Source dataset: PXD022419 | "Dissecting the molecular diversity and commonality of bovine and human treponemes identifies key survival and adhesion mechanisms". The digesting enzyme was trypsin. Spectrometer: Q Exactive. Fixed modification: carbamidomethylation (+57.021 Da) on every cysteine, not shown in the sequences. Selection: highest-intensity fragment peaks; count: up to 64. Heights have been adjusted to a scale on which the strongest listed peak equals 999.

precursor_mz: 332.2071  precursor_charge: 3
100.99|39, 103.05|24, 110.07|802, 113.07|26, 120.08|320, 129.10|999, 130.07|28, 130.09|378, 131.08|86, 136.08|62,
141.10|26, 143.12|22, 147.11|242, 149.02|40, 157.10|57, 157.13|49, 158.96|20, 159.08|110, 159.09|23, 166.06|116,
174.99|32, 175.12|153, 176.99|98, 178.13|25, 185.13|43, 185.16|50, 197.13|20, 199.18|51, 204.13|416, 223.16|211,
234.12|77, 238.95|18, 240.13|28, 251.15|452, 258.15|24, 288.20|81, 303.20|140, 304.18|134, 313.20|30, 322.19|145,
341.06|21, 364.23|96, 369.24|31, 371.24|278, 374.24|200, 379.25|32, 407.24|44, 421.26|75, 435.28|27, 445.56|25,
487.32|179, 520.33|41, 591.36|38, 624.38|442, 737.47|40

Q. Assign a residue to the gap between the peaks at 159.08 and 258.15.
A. Observed 99.07, residue mass 99.07, matched to valine (V).

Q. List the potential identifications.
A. {"TGVIHLAVGK": "very high"}

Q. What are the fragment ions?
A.
110.07: imm H
129.10: y1-H2O
130.09: y1-NH3
131.08: a2
147.11: y1
157.10: internal-GV
157.13: internal-LA-CO
159.08: b2
185.13: internal-LA
204.13: y2
223.16: internal-IH-CO
251.15: internal-IH
258.15: b3
303.20: y3
304.18: y6-NH3++
322.19: internal-HLA
364.23: internal-IHL
369.24: y7++
374.24: y4
407.24: internal-GVIH
421.26: internal-HLAV
487.32: y5
624.38: y6
737.47: y7